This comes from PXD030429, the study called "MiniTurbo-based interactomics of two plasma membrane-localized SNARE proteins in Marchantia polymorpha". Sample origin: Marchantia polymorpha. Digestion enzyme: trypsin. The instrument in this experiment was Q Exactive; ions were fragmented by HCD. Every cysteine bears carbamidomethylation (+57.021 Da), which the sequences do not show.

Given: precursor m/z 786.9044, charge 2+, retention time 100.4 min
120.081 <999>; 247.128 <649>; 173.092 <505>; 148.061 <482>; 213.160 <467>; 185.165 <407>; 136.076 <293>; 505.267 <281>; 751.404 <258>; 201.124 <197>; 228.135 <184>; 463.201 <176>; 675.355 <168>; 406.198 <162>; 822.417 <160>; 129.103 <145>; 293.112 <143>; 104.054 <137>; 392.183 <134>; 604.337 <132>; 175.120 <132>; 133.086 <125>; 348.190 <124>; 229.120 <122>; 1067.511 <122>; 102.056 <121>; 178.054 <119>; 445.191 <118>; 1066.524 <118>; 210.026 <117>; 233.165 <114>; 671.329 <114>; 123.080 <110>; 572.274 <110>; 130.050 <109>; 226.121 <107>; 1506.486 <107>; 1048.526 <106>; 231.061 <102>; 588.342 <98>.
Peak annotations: y(1) +E = 148.061, y(2) +V = 247.128, y(7) = 822.417, b(2) +VL = 213.160, b(4) +YE = 505.267, b(5) +V = 604.337, b(6) +F = 751.404, b(9) +PMS = 1066.524, y(1)-H2O = 130.050, y(2)-H2O = 229.120, b(9)-H2O = 1048.526, a(2) = 185.165, internal YE = 293.112, internal SFL = 348.190, internal YEV = 392.183, internal LYE = 406.198, internal FPMS = 463.201, internal PMSFLV = 675.355, imm(E) = 102.056, imm(M) = 104.054, imm(F) = 120.081, imm(Y) = 136.076
Possible peptides:
1. VLYEVFPMSFLVE (confidence 99%)
PTMs: none | Elemental formula: C77H113N13O20S | Share of listed intensity explained: 69% | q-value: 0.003 | From protein: Fructose-1,6-bisphosphatase, cytosolic (AXG93_4491s1030, A0A176WS00) | Peptide ends: one end was not made by the enzyme | Residues the ladder does not order: V1-L2, Y3-E4, P7-S9, F10-L11